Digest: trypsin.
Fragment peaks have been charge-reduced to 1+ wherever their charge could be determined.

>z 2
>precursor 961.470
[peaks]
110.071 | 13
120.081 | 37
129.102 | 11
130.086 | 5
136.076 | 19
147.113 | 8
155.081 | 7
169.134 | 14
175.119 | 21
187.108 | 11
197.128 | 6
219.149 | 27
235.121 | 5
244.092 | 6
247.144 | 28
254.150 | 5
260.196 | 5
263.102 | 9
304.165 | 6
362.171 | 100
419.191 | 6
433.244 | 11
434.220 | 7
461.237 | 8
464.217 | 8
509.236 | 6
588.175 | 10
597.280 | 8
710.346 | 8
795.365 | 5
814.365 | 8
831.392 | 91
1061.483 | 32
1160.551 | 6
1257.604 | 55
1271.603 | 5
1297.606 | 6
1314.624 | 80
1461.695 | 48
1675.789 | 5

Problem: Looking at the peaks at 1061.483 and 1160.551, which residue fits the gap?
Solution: The distance between the peaks is 99.068, which fits the residue mass of valine (V), 99.068.

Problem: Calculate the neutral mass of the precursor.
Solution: By the relation M = (m/z − 1.00728) × 2, M is 1920.925 Da.

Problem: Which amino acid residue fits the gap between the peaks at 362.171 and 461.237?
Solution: It works out to 99.066, which fits valine (V) (residue mass 99.068).

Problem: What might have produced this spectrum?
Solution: VFDVFGPVTEPHYC[+57.0215]VR [very high]

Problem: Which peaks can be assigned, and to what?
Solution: 110.07: imm. H, 120.08: imm. F, 136.08: imm. Y, 155.08: internal GP, 169.13: internal PV-CO, 175.12: y1, 197.13: internal PV, 219.15: a2, 235.12: internal PH, 247.14: b2, 254.15: internal GPV, 263.10: internal FD, 304.17: internal VFG, 362.17: b3, 419.19: internal DVFG, 433.24: a4, 434.22: y3, 461.24: b4, 509.24: internal FDVF, 597.28: y4, 814.37: y6-NH3, 831.39: y6, 1061.48: y8, 1160.55: y9, 1257.60: y10, 1297.61: y11-NH3, 1314.62: y11, 1461.70: y12, 1675.79: y14

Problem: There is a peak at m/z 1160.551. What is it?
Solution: The annotation at m/z 1160.551 is y9, which stands for the last 9 residues (VTEPHYCVR), charge 1+.

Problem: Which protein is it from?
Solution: H/ACA ribonucleoprotein complex non-core subunit NAF1 (LOC118272235, A0A2H1WCT7, Spodoptera frugiperda), residues 212 to 227; number of other genes with the same peptide: 1.